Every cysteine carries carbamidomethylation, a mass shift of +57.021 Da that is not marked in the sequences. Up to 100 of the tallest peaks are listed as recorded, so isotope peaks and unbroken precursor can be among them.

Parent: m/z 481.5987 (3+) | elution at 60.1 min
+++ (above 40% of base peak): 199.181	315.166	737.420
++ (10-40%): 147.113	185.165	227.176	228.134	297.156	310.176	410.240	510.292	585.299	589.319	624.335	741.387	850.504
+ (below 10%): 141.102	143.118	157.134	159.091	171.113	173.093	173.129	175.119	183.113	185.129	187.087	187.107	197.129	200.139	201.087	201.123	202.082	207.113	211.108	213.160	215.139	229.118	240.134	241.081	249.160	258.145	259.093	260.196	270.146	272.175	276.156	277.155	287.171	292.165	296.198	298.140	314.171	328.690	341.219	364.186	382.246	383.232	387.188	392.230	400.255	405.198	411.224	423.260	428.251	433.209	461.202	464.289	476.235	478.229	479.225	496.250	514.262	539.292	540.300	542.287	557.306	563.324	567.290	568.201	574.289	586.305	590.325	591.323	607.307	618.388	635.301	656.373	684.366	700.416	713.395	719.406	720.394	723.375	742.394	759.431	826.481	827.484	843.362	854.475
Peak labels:
- y1, 147.113
- a2, 215.139
- y2-H2O, 258.145
- y2, 276.156
- y3-H2O, 387.188
- y3, 405.198
- y4, 476.235
- b4-H2O, 496.250
- b4, 514.262
- a5, 557.306
- b5-H2O, 567.290
- b5, 585.299
- b5 13C, 586.305
- y5, 589.319
- y5 13C, 590.325
- a6, 656.373
- b6, 684.366
- a7, 713.395
- b7-H2O, 723.375
- b7, 741.387
- b7 13C, 742.394
- y7, 759.431
- a8, 826.481
- a8 13C, 827.484
- b8, 854.475
Peptide matches: {"ELRDAVGILAEEK": "99%"}
Precursor mass error: -2.3 ppm
Cleavages seen: 9 of 12
Precursor neutral mass: 1441.774 Da
Likely also present: LIINSLYK, 2+, precursor 482.30. Ions: b2 227.176, y2 310.176, y3 423.260, y4 510.292, y5 624.335, y6 737.420, y7 850.504

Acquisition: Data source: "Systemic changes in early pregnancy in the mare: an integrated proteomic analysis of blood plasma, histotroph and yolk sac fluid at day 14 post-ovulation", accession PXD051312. In terms of species, the sample is from Equus caballus. The digesting enzyme was trypsin. Fragmentation was carried out by HCD.